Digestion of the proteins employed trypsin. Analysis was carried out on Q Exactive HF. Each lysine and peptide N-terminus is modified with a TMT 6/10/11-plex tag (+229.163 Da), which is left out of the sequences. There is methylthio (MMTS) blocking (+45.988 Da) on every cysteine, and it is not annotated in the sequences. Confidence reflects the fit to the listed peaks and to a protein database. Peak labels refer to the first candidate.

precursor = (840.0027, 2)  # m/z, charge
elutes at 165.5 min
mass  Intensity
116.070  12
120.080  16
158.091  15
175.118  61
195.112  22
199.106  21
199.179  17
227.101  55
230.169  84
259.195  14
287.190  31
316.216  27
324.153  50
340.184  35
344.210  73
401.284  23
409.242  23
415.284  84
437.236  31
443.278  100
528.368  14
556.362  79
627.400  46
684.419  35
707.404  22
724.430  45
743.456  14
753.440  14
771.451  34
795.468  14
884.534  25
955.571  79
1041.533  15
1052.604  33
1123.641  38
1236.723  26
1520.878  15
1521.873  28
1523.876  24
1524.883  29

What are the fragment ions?
- 175.12: y1 +R
- 401.28: y3 +LI
- 724.43: y6 +PPE
- 795.47: y7 +A
- 1052.60: y10 +GSL
- 1123.64: y11 +A
- 1236.72: y12 +I
- 287.19: b1 +G
- 344.21: b2 +G
- 443.28: b3 +V
- 556.36: b4 +I
- 627.40: b5 +A
- 684.42: b6 +G
- 771.45: b7 +S
- 884.53: b8 +L
- 955.57: b9 +A
- 158.09: y1-NH3
- 707.40: y6-NH3
- 753.44: b7-H2O
- 259.20: a1
- 316.22: a2
- 415.28: a3
- 528.37: a4
- 743.46: a7
- 195.11: int PP
- 199.11: int PE-CO
- 227.10: int PE
- 324.15: int PPE
- 340.18: int PEL
- 437.24: int PPEL
- 230.17: intact tag

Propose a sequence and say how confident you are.
GGVIAGSLAPPELIR
ID confidence: 0.99

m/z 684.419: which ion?
The peak at m/z 684.419 is the ion b6, which here means the first 6 residues (GGVIAG), charge 1+.

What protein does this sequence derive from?
Medium-chain acyl-CoA ligase ACSF2, mitochondrial (Acsf2, Q499N5, Rattus norvegicus), residues 379 to 393.